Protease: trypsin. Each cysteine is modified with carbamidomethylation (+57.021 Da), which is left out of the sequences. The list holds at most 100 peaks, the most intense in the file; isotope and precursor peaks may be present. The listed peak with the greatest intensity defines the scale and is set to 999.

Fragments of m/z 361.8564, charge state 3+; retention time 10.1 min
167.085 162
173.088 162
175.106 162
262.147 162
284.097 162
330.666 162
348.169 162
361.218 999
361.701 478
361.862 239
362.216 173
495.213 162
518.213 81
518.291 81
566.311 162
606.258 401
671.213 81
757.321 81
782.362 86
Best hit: PKQDPQQSR (confidence 45%); else [+42.0106]-AAAPAAAGAGASR (confidence 30%)
Precursor neutral mass: 1082.547 Da
Peak identities for the leading candidate: {"262.15": "y2", "361.86": "precursor+++", "566.31": "b5"}